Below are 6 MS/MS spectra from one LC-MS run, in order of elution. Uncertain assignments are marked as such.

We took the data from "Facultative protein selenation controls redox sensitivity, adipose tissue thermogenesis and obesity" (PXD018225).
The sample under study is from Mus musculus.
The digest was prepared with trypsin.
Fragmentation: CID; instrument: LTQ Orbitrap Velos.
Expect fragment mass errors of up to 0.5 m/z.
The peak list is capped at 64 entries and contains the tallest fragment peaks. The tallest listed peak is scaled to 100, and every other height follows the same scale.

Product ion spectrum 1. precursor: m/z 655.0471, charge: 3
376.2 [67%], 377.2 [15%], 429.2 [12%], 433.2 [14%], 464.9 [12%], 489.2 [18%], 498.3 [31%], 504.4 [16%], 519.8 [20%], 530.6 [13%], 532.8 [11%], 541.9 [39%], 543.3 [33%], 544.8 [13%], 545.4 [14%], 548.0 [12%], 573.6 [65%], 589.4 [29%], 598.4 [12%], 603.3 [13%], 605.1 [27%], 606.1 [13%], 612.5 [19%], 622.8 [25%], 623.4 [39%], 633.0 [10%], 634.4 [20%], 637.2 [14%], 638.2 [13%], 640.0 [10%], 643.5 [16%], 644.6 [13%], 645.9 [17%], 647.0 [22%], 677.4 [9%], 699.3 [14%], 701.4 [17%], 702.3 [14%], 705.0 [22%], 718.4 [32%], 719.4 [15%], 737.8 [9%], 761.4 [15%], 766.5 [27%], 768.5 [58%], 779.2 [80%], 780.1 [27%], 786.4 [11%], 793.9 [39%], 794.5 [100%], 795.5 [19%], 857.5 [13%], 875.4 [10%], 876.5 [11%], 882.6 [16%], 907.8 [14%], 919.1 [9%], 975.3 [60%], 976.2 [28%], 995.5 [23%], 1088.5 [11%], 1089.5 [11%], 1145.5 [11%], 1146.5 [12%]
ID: [+229.1629]-YLQC[+125.0477]ILGVDNIK[+229.1629] via the M+1 peak (99%)
Bonds covered: 8 of 11
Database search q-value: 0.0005
Species: Mus musculus
Observed mass: 1962.119 Da (M+1 peak)
Peak labels:
376.2 [67%] (y1), 377.2 [15%] (y1 13C), 429.2 [12%] (unknown), 433.2 [14%] (unknown), 464.9 [12%] (unknown), 489.2 [18%] (y2), 498.3 [31%] (unknown), 504.4 [16%] (unknown), 519.8 [20%] (unknown), 530.6 [13%] (unknown), 532.8 [11%] (unknown), 541.9 [39%] (unknown), 543.3 [33%] (unknown), 544.8 [13%] (b6^2), 545.4 [14%] (unknown), 548.0 [12%] (unknown), 573.6 [65%] (b7^2), 589.4 [29%] (unknown), 598.4 [12%] (unknown), 603.3 [13%] (y3), 605.1 [27%] (unknown), 606.1 [13%] (unknown), 612.5 [19%] (unknown), 622.8 [25%] (b8^2), 623.4 [39%] (unknown), 633.0 [10%] (unknown), 634.4 [20%] (b3), 637.2 [14%] (unknown), 638.2 [13%] (unknown), 640.0 [10%] (unknown), 643.5 [16%] (unknown), 644.6 [13%] (unknown), 645.9 [17%] (unknown), 647.0 [22%] (unknown), 677.4 [9%] (unknown), 699.3 [14%] (unknown), 701.4 [17%] (y4-17), 702.3 [14%] (unknown), 705.0 [22%] (unknown), 718.4 [32%] (y4), 719.4 [15%] (y4 13C), 737.8 [9%] (unknown), 761.4 [15%] (unknown), 766.5 [27%] (unknown), 768.5 [58%] (unknown), 779.2 [80%] (unknown), 780.1 [27%] (unknown), 786.4 [11%] (unknown), 793.9 [39%] (b11^2), 794.5 [100%] (unknown), 795.5 [19%] (unknown), 857.5 [13%] (unknown), 875.4 [10%] (unknown), 876.5 [11%] (unknown), 882.6 [16%] (unknown), 907.8 [14%] (unknown), 919.1 [9%] (unknown), 975.3 [60%] (b5), 976.2 [28%] (b5 13C), 995.5 [23%] (unknown), 1088.5 [11%] (b6), 1089.5 [11%] (unknown), 1145.5 [11%] (b7), 1146.5 [12%] (unknown)

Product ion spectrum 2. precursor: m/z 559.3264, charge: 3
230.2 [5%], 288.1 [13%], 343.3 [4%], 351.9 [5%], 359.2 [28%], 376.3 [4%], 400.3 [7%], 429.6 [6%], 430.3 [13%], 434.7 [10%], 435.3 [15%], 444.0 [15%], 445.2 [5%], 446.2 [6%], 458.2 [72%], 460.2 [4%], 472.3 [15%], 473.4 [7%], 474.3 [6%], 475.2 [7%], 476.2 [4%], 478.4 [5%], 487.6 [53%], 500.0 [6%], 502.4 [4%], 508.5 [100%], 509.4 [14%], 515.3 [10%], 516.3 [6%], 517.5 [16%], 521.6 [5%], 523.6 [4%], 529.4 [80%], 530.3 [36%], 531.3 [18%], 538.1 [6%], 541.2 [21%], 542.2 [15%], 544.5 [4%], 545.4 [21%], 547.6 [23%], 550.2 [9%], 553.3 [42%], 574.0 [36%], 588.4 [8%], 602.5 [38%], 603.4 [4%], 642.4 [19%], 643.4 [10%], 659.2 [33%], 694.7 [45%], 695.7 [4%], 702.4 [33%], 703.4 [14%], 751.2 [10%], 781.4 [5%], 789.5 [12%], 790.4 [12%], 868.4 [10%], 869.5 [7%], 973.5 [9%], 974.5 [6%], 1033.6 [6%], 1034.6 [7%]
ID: [+229.1629]-MNLNPSFLGIALR via the M+1 peak (99%)
Bonds covered: 10 of 12
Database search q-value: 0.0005
Species: Mus musculus
Observed mass: 1674.957 Da (M+1 peak)
Peak labels:
230.2 [5%] (unknown), 288.1 [13%] (y2), 343.3 [4%] (unknown), 351.9 [5%] (unknown), 359.2 [28%] (y3), 376.3 [4%] (unknown), 400.3 [7%] (unknown), 429.6 [6%] (unknown), 430.3 [13%] (unknown), 434.7 [10%] (b6-18^2), 435.3 [15%] (unknown), 444.0 [15%] (b6^2), 445.2 [5%] (unknown), 446.2 [6%] (unknown), 458.2 [72%] (b2-17), 460.2 [4%] (unknown), 472.3 [15%] (y4), 473.4 [7%] (unknown), 474.3 [6%] (unknown), 475.2 [7%] (b2), 476.2 [4%] (unknown), 478.4 [5%] (unknown), 487.6 [53%] (y9^2), 500.0 [6%] (unknown), 502.4 [4%] (unknown), 508.5 [100%] (b7-18^2), 509.4 [14%] (unknown), 515.3 [10%] (unknown), 516.3 [6%] (unknown), 517.5 [16%] (b7^2), 521.6 [5%] (unknown), 523.6 [4%] (unknown), 529.4 [80%] (y5), 530.3 [36%] (y5 13C), 531.3 [18%] (unknown), 538.1 [6%] (unknown), 541.2 [21%] (unknown), 542.2 [15%] (unknown), 544.5 [4%] (y10^2), 545.4 [21%] (unknown), 547.6 [23%] (unknown), 550.2 [9%] (unknown), 553.3 [42%] (p-18^3), 574.0 [36%] (b8^2), 588.4 [8%] (b3), 602.5 [38%] (b9^2), 603.4 [4%] (unknown), 642.4 [19%] (y6), 643.4 [10%] (y6 13C), 659.2 [33%] (b10^2), 694.7 [45%] (b11^2), 695.7 [4%] (unknown), 702.4 [33%] (b4), 703.4 [14%] (b4 13C), 751.2 [10%] (b12^2), 781.4 [5%] (b5-18), 789.5 [12%] (y7), 790.4 [12%] (unknown), 868.4 [10%] (b6-18), 869.5 [7%] (unknown), 973.5 [9%] (y9), 974.5 [6%] (y9 13C), 1033.6 [6%] (b7), 1034.6 [7%] (unknown)

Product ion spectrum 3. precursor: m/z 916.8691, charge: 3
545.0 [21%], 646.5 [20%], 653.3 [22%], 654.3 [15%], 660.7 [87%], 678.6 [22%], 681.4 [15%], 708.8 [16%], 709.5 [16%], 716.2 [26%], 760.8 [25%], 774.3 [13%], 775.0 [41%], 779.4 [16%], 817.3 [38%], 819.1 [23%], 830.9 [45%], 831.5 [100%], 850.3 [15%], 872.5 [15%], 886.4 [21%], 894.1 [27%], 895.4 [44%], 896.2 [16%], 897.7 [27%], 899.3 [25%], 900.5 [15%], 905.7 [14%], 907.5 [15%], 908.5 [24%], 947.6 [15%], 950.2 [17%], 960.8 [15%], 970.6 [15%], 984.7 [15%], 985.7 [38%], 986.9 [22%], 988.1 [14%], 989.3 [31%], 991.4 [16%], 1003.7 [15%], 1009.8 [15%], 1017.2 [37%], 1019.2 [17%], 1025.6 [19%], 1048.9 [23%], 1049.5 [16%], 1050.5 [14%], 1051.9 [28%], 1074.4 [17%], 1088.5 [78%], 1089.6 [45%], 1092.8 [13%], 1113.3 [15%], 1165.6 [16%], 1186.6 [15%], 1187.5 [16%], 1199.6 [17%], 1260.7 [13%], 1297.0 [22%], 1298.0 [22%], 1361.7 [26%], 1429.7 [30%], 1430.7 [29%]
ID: [+229.1629]-FFQ[+0.9840]PVLK[+229.1629]PMLPPDAFQGK[+229.1629] (95%)
Bonds covered: 10 of 17
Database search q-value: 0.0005
Species: Mus musculus
Observed mass: 2747.585 Da
Peak labels:
545.0 [21%] (unknown), 646.5 [20%] (unknown), 653.3 [22%] (b3), 654.3 [15%] (unknown), 660.7 [87%] (b7^2), 678.6 [22%] (unknown), 681.4 [15%] (unknown), 708.8 [16%] (unknown), 709.5 [16%] (unknown), 716.2 [26%] (unknown), 760.8 [25%] (unknown), 774.3 [13%] (b9^2), 775.0 [41%] (unknown), 779.4 [16%] (y5), 817.3 [38%] (unknown), 819.1 [23%] (unknown), 830.9 [45%] (b10^2), 831.5 [100%] (unknown), 850.3 [15%] (unknown), 872.5 [15%] (unknown), 886.4 [21%] (unknown), 894.1 [27%] (y12^2), 895.4 [44%] (unknown), 896.2 [16%] (unknown), 897.7 [27%] (unknown), 899.3 [25%] (unknown), 900.5 [15%] (unknown), 905.7 [14%] (unknown), 907.5 [15%] (unknown), 908.5 [24%] (unknown), 947.6 [15%] (unknown), 950.2 [17%] (unknown), 960.8 [15%] (unknown), 970.6 [15%] (unknown), 984.7 [15%] (unknown), 985.7 [38%] (b13^2), 986.9 [22%] (unknown), 988.1 [14%] (unknown), 989.3 [31%] (unknown), 991.4 [16%] (y7), 1003.7 [15%] (unknown), 1009.8 [15%] (unknown), 1017.2 [37%] (unknown), 1019.2 [17%] (unknown), 1025.6 [19%] (unknown), 1048.9 [23%] (y15^2), 1049.5 [16%] (unknown), 1050.5 [14%] (unknown), 1051.9 [28%] (unknown), 1074.4 [17%] (unknown), 1088.5 [78%] (y8), 1089.6 [45%] (y8 13C), 1092.8 [13%] (unknown), 1113.3 [15%] (y16^2), 1165.6 [16%] (unknown), 1186.6 [15%] (y17^2), 1187.5 [16%] (b17^2), 1199.6 [17%] (unknown), 1260.7 [13%] (unknown), 1297.0 [22%] (unknown), 1298.0 [22%] (unknown), 1361.7 [26%] (unknown), 1429.7 [30%] (y11), 1430.7 [29%] (y11 13C)

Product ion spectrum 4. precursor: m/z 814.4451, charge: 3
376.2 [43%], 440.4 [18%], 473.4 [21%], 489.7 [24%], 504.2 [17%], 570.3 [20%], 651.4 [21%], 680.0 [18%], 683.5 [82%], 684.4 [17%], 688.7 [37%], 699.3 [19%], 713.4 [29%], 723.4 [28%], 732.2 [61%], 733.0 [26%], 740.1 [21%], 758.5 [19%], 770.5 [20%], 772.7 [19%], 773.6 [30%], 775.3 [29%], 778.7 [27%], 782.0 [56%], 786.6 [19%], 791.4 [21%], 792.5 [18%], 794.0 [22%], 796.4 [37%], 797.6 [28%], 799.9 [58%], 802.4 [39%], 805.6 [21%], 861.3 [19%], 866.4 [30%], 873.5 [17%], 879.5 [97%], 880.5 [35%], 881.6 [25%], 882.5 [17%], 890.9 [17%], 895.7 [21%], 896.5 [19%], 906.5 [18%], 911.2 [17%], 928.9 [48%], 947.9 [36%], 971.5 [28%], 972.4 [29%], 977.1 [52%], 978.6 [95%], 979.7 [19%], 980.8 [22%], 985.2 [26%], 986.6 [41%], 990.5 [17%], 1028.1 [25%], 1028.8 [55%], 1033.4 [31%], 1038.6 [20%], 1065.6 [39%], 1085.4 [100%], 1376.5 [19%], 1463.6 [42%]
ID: [+229.1629]-VLQLPVVSGTC[+125.0477]E[-18.0106]C[+125.0477]FQK[+229.1629] (70%) / [+229.1629]-VLQLPVVSGT[-18.0106]C[+125.0477]EC[+125.0477]FQK[+229.1629] (15%)
Species: Mus musculus
Observed mass: 2440.313 Da
Peak labels (top candidate):
376.2 [43%] (y1), 440.4 [18%] (y4^2 or b6^2), 473.4 [21%] (unknown), 489.7 [24%] (unknown), 504.2 [17%] (y2), 570.3 [20%] (b3), 651.4 [21%] (y3), 680.0 [18%] (unknown), 683.5 [82%] (b4), 684.4 [17%] (b4 13C), 688.7 [37%] (y8^2), 699.3 [19%] (unknown), 713.4 [29%] (unknown), 723.4 [28%] (y9-18^2), 732.2 [61%] (y9^2), 733.0 [26%] (unknown), 740.1 [21%] (unknown), 758.5 [19%] (unknown), 770.5 [20%] (unknown), 772.7 [19%] (unknown), 773.6 [30%] (unknown), 775.3 [29%] (unknown), 778.7 [27%] (unknown), 782.0 [56%] (y10^2 or b12^2), 786.6 [19%] (unknown), 791.4 [21%] (unknown), 792.5 [18%] (unknown), 794.0 [22%] (unknown), 796.4 [37%] (unknown), 797.6 [28%] (unknown), 799.9 [58%] (unknown), 802.4 [39%] (unknown), 805.6 [21%] (unknown), 861.3 [19%] (unknown), 866.4 [30%] (unknown), 873.5 [17%] (unknown), 879.5 [97%] (b6 or y4), 880.5 [35%] (unknown), 881.6 [25%] (unknown), 882.5 [17%] (unknown), 890.9 [17%] (unknown), 895.7 [21%] (unknown), 896.5 [19%] (unknown), 906.5 [18%] (unknown), 911.2 [17%] (unknown), 928.9 [48%] (unknown), 947.9 [36%] (unknown), 971.5 [28%] (unknown), 972.4 [29%] (y5-18), 977.1 [52%] (unknown), 978.6 [95%] (b7), 979.7 [19%] (b7 13C), 980.8 [22%] (unknown), 985.2 [26%] (unknown), 986.6 [41%] (unknown), 990.5 [17%] (y5), 1028.1 [25%] (unknown), 1028.8 [55%] (unknown), 1033.4 [31%] (b15^2), 1038.6 [20%] (unknown), 1065.6 [39%] (b8), 1085.4 [100%] (unknown), 1376.5 [19%] (y8), 1463.6 [42%] (y9)

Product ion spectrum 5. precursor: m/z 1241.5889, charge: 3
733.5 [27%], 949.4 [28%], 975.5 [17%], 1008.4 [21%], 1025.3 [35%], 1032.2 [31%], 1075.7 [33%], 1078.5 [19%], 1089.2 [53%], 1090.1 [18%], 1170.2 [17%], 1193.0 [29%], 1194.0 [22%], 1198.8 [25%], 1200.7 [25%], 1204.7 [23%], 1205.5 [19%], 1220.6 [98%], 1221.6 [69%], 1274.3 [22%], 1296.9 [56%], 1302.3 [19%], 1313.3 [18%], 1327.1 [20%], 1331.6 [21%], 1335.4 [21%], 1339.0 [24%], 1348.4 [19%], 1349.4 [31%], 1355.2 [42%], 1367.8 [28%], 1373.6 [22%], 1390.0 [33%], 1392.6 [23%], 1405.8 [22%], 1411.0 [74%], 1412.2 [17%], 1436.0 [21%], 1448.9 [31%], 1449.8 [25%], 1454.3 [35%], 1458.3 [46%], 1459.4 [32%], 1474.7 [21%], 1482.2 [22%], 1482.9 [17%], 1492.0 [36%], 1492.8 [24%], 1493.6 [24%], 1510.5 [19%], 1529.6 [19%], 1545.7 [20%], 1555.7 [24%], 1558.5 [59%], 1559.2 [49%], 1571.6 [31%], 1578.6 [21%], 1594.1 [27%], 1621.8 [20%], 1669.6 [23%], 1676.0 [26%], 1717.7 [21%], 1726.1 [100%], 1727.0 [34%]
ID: [+229.1629]-HLWNGTFDYENC[+125.0477]DINPLDPGEC[+125.0477]NPLIPR via the M+1 peak (90%)
Bonds covered: 9 of 27
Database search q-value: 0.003
Species: Mus musculus
Observed mass: 3721.745 Da (M+1 peak)
Peak labels:
733.5 [27%] (unknown), 949.4 [28%] (unknown), 975.5 [17%] (b13^2), 1008.4 [21%] (unknown), 1025.3 [35%] (unknown), 1032.2 [31%] (b14^2), 1075.7 [33%] (unknown), 1078.5 [19%] (unknown), 1089.2 [53%] (b15^2), 1090.1 [18%] (unknown), 1170.2 [17%] (unknown), 1193.0 [29%] (unknown), 1194.0 [22%] (unknown), 1198.8 [25%] (unknown), 1200.7 [25%] (b8), 1204.7 [23%] (unknown), 1205.5 [19%] (unknown), 1220.6 [98%] (y10), 1221.6 [69%] (y10 13C), 1274.3 [22%] (unknown), 1296.9 [56%] (unknown), 1302.3 [19%] (unknown), 1313.3 [18%] (unknown), 1327.1 [20%] (unknown), 1331.6 [21%] (unknown), 1335.4 [21%] (unknown), 1339.0 [24%] (unknown), 1348.4 [19%] (unknown), 1349.4 [31%] (unknown), 1355.2 [42%] (unknown), 1367.8 [28%] (unknown), 1373.6 [22%] (unknown), 1390.0 [33%] (unknown), 1392.6 [23%] (y22^2), 1405.8 [22%] (unknown), 1411.0 [74%] (unknown), 1412.2 [17%] (unknown), 1436.0 [21%] (unknown), 1448.9 [31%] (y12), 1449.8 [25%] (y12 13C), 1454.3 [35%] (unknown), 1458.3 [46%] (unknown), 1459.4 [32%] (unknown), 1474.7 [21%] (b10-18), 1482.2 [22%] (unknown), 1482.9 [17%] (unknown), 1492.0 [36%] (unknown), 1492.8 [24%] (unknown), 1493.6 [24%] (unknown), 1510.5 [19%] (unknown), 1529.6 [19%] (unknown), 1545.7 [20%] (y13), 1555.7 [24%] (unknown), 1558.5 [59%] (unknown), 1559.2 [49%] (unknown), 1571.6 [31%] (unknown), 1578.6 [21%] (unknown), 1594.1 [27%] (unknown), 1621.8 [20%] (y26^2), 1669.6 [23%] (unknown), 1676.0 [26%] (unknown), 1717.7 [21%] (unknown), 1726.1 [100%] (b26^2), 1727.0 [34%] (unknown)

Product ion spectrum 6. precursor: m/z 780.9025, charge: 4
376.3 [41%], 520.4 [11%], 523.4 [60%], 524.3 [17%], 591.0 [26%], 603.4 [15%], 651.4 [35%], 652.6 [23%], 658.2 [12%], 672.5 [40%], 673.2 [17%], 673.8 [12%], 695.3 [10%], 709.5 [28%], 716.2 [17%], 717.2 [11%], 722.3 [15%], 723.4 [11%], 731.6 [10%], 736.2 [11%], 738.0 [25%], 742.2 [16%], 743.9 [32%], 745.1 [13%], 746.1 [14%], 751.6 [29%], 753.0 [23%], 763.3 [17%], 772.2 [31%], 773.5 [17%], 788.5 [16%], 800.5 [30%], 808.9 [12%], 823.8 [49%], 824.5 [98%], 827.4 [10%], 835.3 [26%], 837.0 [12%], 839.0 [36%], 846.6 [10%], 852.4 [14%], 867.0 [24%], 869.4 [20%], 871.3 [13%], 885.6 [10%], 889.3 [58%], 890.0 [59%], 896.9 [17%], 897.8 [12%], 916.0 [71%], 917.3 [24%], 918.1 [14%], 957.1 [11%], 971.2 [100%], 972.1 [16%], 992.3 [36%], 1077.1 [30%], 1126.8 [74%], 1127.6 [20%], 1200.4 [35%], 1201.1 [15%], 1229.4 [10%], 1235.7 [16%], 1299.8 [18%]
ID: [+229.1629]-HGE[-18.0106]EVTPEDVLSAAMYPDVFAQFK[+229.1629] (25%) / [+229.1629]-HGEE[-18.0106]VTPEDVLSAAMYPDVFAQFK[+229.1629] (25%) / [+229.1629]-HGEEVT[-18.0106]PEDVLSAAMYPDVFAQFK[+229.1629] (15%) / [+229.1629]-HGEEVTPED[-18.0106]VLSAAMYPDVFAQFK[+229.1629] (10%) / anything else (25%)
Observed mass: 3119.581 Da
Peak labels (top candidate):
376.3 [41%] (y1), 520.4 [11%] (unknown), 523.4 [60%] (y2), 524.3 [17%] (y2 13C), 591.0 [26%] (y8^2), 603.4 [15%] (b9^2), 651.4 [35%] (y3), 652.6 [23%] (unknown), 658.2 [12%] (unknown), 672.5 [40%] (y9^2), 673.2 [17%] (unknown), 673.8 [12%] (unknown), 695.3 [10%] (unknown), 709.5 [28%] (b11^2), 716.2 [17%] (unknown), 717.2 [11%] (unknown), 722.3 [15%] (y4), 723.4 [11%] (unknown), 731.6 [10%] (unknown), 736.2 [11%] (unknown), 738.0 [25%] (y10^2), 742.2 [16%] (unknown), 743.9 [32%] (b12-18^2), 745.1 [13%] (unknown), 746.1 [14%] (unknown), 751.6 [29%] (unknown), 753.0 [23%] (b12^2), 763.3 [17%] (b5), 772.2 [31%] (unknown), 773.5 [17%] (y11^2), 788.5 [16%] (b13^2), 800.5 [30%] (unknown), 808.9 [12%] (y12^2), 823.8 [49%] (b14^2), 824.5 [98%] (unknown), 827.4 [10%] (unknown), 835.3 [26%] (unknown), 837.0 [12%] (unknown), 839.0 [36%] (unknown), 846.6 [10%] (unknown), 852.4 [14%] (y13^2 or y5-17), 867.0 [24%] (unknown), 869.4 [20%] (y5), 871.3 [13%] (unknown), 885.6 [10%] (unknown), 889.3 [58%] (b15^2), 890.0 [59%] (unknown), 896.9 [17%] (unknown), 897.8 [12%] (unknown), 916.0 [71%] (unknown), 917.3 [24%] (unknown), 918.1 [14%] (unknown), 957.1 [11%] (unknown), 971.2 [100%] (b16^2), 972.1 [16%] (unknown), 992.3 [36%] (unknown), 1077.1 [30%] (b18^2), 1126.8 [74%] (b19^2), 1127.6 [20%] (unknown), 1200.4 [35%] (b20^2), 1201.1 [15%] (unknown), 1229.4 [10%] (y20^2), 1235.7 [16%] (b21^2), 1299.8 [18%] (b22^2)